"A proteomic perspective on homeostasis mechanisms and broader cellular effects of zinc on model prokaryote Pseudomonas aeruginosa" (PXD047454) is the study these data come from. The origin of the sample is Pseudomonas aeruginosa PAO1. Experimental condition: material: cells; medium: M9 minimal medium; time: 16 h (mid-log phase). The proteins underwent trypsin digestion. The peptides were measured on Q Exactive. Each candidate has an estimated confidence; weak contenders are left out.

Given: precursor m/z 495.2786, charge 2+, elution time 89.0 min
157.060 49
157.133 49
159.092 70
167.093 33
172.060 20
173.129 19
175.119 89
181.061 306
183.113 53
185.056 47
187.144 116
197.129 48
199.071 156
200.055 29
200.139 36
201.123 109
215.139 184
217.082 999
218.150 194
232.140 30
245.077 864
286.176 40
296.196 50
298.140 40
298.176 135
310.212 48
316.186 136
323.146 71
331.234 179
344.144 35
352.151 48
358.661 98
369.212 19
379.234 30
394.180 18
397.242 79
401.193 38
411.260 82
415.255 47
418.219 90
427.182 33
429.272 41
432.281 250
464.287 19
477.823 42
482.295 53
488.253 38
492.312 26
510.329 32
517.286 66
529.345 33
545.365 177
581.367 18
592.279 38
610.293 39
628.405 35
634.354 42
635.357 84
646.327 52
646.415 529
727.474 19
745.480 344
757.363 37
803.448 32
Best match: DEVTLTLAK (confidence 99%)
Elemental formula: C43H76N10O16
Cleavages seen: 6 of 8
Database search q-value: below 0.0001
From protein: DNA-directed RNA polymerase subunit alpha (rpoA, O52760)
Position in protein: 96-104
Taxon: Pseudomonas aeruginosa
Measured neutral mass: 988.543 Da
Peak labels: 217.082 a2 | 245.077 b2 | 646.415 y6 | 745.480 y7 | 432.281 y4 | 218.150 y2 | 215.139 internal-TL | 331.234 y3 | 545.365 y5 | 316.186 internal-TLT | 298.176 internal-TLT-H2O | 187.144 internal-TL-CO | 201.123 y2-NH3 | 197.129 internal-TL-H2O | 415.255 y4-NH3 | 429.272 internal-TLTL | 286.176 internal-TLA | 200.139 y2-H2O | 628.405 y6-H2O | 344.144 b3 | 427.182 b4-H2O | 727.474 y7-H2O